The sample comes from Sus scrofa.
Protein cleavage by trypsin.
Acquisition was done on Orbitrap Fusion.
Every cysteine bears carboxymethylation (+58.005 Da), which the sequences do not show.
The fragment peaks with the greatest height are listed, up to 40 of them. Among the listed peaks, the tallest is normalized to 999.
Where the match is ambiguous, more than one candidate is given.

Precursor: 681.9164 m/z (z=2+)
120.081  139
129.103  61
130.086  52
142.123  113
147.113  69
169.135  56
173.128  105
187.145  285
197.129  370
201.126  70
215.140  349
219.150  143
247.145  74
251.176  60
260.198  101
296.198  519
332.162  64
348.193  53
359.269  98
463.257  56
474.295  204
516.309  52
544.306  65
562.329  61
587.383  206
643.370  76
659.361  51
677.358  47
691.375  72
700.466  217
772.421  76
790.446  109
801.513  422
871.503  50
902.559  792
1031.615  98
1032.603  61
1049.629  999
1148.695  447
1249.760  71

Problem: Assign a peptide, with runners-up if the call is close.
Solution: LTVFTTLIDVIK
Posterior probability: 99%

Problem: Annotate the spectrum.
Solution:
| m/z | ion |
|---|---|
| 120.081 | F immonium |
| 129.103 | y1-18 |
| 130.086 | y1-17 |
| 147.113 | y1 |
| 173.128 | int TV-28 |
| 187.145 | a2 |
| 197.129 | b2-18 |
| 201.126 | int TV |
| 215.140 | b2 |
| 219.150 | int VF-28 |
| 247.145 | int VF |
| 260.198 | y2 |
| 296.198 | b3-18 |
| 348.193 | int TVF |
| 359.269 | y3 |
| 463.257 | int FTTL |
| 474.295 | y4 |
| 516.309 | y9-18^2+ |
| 544.306 | b5-18 |
| 562.329 | b5 |
| 587.383 | y5 |
| 700.466 | y6 |
| 801.513 | y7 |
| 902.559 | y8 |
| 1031.615 | y9-18 |
| 1032.603 | y9-17 |
| 1049.629 | y9 |
| 1148.695 | y10 |
| 1249.760 | y11 |

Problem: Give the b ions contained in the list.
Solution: b2 and b5.

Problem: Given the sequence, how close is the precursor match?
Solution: m/z (calc) = 681.9158; error = +0.9 ppm.

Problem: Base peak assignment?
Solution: That peak, m/z 1049.629, is y9: the last 9 residues (FTTLIDVIK), charge 1+.